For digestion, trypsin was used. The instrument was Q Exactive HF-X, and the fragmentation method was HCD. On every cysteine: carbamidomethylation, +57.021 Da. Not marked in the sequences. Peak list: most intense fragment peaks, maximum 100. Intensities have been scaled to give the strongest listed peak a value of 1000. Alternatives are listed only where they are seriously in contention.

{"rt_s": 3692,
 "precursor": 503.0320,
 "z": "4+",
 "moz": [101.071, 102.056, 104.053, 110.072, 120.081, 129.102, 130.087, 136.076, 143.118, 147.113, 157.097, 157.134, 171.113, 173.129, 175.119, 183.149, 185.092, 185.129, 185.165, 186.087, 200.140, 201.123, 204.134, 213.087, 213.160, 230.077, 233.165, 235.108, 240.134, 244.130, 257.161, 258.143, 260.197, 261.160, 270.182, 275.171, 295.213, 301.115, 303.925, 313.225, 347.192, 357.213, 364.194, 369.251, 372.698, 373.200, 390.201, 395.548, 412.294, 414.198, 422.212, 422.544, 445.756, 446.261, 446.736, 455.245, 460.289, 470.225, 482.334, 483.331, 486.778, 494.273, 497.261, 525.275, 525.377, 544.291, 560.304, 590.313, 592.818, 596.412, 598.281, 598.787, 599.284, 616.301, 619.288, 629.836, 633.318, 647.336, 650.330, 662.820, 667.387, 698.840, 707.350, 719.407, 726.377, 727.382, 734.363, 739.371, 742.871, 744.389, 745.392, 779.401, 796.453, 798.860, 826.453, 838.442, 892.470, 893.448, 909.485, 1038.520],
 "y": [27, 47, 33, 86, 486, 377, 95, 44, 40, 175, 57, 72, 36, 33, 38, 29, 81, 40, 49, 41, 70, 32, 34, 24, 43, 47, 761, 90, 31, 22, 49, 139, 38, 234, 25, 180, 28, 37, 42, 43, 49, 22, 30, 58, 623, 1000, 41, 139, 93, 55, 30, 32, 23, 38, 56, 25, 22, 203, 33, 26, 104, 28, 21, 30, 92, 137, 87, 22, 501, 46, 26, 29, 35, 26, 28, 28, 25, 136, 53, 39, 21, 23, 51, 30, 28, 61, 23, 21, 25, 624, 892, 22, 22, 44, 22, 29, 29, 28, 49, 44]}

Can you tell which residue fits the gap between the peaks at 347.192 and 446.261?
The separation is 99.069, consistent with valine (V) at residue mass 99.068.

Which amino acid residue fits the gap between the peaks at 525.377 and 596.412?
Between the peaks lies a gap of 71.035, matching alanine (A), for which the residue mass is 71.037.

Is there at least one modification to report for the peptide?
No.

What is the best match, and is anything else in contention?
AKIVLANDPDADRLAVAEK (prob. 99%)

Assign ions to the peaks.
mz,ion
592.818,y11^2
129.102,y1-H2O
147.113,y1
258.143,y2-H2O
395.548,y11^3
544.291,y10^2
486.778,y9^2
130.087,y1-NH3
412.294,b4
525.377,b5
200.140,b2
650.330,y12^2
707.350,y13^2
347.192,y3
102.056,E immonium
596.412,b6
313.225,b3
446.261,y4
295.213,b3-H2O
742.871,y14^2
698.840,y13-NH3^2
734.363,y14-NH3^2

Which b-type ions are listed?
b2, b3, b4, b5 and b6.